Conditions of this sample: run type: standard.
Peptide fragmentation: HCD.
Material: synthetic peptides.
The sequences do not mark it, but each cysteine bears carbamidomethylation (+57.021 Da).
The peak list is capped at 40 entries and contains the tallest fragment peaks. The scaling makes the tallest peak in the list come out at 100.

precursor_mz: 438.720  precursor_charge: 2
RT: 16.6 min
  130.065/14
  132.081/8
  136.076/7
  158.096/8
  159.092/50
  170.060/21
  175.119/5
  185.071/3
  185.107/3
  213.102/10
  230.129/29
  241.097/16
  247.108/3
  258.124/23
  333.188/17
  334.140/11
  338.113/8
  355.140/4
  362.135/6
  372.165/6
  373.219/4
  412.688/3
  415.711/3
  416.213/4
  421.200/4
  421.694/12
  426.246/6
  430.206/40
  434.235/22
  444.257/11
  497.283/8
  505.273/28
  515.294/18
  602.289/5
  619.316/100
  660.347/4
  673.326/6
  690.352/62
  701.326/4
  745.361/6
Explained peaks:
159.092  Imm-W
175.119  y1
230.129  a2
258.124  b2
333.188  y3
355.140  b3-NH3
372.165  b3
430.206  parent-NH3 2+
434.235  y4
505.273  y5
602.289  y6-NH3
619.316  y6
673.326  y7-NH3
690.352  y7
ID: WANATGTR
Match probability: 0.99
Theoretical neutral mass: 875.4250 Da; Intensity explained: 66%; Backbone bonds with an ion: 6 of 7